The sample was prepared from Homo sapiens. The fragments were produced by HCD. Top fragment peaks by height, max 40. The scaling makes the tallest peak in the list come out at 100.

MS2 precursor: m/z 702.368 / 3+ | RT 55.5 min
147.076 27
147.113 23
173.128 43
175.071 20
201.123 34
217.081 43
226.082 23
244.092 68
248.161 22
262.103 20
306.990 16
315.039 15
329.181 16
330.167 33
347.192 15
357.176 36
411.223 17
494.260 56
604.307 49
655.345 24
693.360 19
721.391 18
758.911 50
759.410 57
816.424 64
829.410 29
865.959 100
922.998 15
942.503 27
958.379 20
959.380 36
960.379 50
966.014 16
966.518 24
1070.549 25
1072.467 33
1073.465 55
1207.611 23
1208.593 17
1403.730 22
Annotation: 147.113 y1 | 248.161 y2 | 411.223 y3 | 655.345 y5 | 829.410 y7 | 1070.549 y9 | 1207.611 y10 | 604.307 y10^2+ | 1403.730 y12 | 758.911 y13^2+ | 816.424 y14^2+ | 865.959 y15^2+ | 966.014 y17^2+ | 175.071 b2 | 262.103 b3 | 693.360 y12-H2O^2+ | 244.092 b3-H2O | 357.176 b4-H2O | 147.076 a2 | 173.128 SI-CO internal | 201.123 SI internal | 329.181 QLS internal | 759.410 y13^2+ M+1 | 966.518 y17^2+ M+1
Proposed peptide: SSSIVDLPVHQLSSPFYTK (prob. 99%)
Mods: none; Elemental formula: C96H149N23O30; Cleavages seen: 13 of 18; Protein: F-box/WD repeat-containing protein 7 (FBXW7, Q969H0); Order taken from the database: P8-V9, Q11-L12, P15-F16